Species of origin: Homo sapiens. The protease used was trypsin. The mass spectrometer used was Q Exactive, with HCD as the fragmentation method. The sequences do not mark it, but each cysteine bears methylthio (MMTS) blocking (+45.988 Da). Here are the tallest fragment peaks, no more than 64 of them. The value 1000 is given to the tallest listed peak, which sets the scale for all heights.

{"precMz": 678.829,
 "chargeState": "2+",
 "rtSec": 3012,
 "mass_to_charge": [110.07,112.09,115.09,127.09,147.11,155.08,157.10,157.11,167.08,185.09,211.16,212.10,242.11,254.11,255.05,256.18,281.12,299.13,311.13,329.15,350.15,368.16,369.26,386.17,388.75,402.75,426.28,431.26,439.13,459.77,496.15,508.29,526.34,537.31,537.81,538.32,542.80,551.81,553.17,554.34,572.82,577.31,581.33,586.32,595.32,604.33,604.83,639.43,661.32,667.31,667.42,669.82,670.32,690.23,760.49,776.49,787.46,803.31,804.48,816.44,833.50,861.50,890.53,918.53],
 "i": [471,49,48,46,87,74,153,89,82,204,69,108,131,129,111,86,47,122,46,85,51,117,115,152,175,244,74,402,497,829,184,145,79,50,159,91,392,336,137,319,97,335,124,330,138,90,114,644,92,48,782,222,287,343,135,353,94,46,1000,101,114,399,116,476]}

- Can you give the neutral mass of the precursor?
  The m/z less the proton mass (1.00728), all multiplied by 2, is 1355.643 Da.

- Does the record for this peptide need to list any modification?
  No modifications to list.

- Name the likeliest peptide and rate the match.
  RVLGQLHGGPSSC, probability 99%

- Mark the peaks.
  imm H	110.07
imm R-NH3	112.09
int GP-CO	127.09
int GP	155.08
int PS-CO	157.10
int PS-H2O	167.08
int PS	185.09
int GGP	212.10
int GPS	242.11
y_2	255.05
b_2	256.18
int GGPS	299.13
int GPSS	329.15
b_3	369.26
b_7++	402.75
b_4	426.28
b_8++	431.26
y_4	439.13
b_9++	459.77
y_5	496.15
b_10++	508.29
a_5	526.34
b_5-NH3	537.31
b_11-H2O++	542.80
b_11++	551.81
y_6	553.17
b_5	554.34
b_12-H2O++	586.32
b_12++	595.32
a_6	639.43
b_6	667.42
precursor-H2O++	669.82
precursor-NH3++	670.32
y_7	690.23
a_7	776.49
b_7-NH3	787.46
y_8	803.31
b_7	804.48
a_8	833.50
b_8	861.50
a_9	890.53
b_9	918.53